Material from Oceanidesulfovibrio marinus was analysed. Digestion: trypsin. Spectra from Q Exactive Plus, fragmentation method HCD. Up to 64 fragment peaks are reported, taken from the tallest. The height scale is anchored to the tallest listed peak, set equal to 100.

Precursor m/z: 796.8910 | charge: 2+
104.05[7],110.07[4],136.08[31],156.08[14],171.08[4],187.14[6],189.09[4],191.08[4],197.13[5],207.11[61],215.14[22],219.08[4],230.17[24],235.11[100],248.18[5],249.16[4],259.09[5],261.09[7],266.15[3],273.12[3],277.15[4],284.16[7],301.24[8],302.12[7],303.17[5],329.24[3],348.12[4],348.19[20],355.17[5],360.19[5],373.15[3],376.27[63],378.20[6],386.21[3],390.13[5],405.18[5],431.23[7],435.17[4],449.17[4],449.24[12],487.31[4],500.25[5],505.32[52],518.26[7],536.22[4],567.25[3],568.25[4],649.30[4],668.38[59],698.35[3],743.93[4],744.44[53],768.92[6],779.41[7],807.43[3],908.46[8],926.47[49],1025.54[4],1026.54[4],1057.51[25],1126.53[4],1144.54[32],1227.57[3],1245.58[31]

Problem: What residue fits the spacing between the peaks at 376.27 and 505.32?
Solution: Gap: 129.05 | Match: glutamate (E) | Residue mass: 129.04

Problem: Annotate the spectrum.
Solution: y1 +K(tmt) at 376.27 | y2 +E at 505.32 | y3 +Y at 668.38 | y5 +EE at 926.47 | y6 +M at 1057.51 | y7 +S at 1144.54 | y8 +T at 1245.58 | b2 +AY at 235.11 | b3 +I at 348.19 | b4 +T at 449.24 | y2-H2O at 487.31 | y4-H2O at 779.41 | y5-H2O at 908.46 | y7-H2O at 1126.53 | y8-H2O at 1227.57 | b4-H2O at 431.23 | b5-H2O at 518.26 | b6-H2O at 649.30 | a2 at 207.11 | internal TS-H2O at 171.08 | internal IT-CO at 187.14 | internal TS at 189.09 | internal SM-CO at 191.08 | internal IT-H2O at 197.13 | internal IT at 215.14 | internal SM at 219.08 | internal YI-CO at 249.16 | internal EE at 259.09 | internal ME at 261.09 | internal YI at 277.15 | internal SME at 348.12 | internal YIT-H2O at 360.19 | internal YIT at 378.20 | internal MEE at 390.13 | internal TSME at 449.17 | immonium M at 104.05 | immonium Y at 136.08 | intact tag at 230.17

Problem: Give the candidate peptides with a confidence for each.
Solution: AYITSMEEYEK(tmt) (prob. 99%)

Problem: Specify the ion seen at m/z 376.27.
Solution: m/z 376.27 is identified as y1, representing the last residue (K), charge 1+.

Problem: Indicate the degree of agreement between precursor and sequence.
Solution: The expected m/z is 796.8894, making the error +2.0 ppm.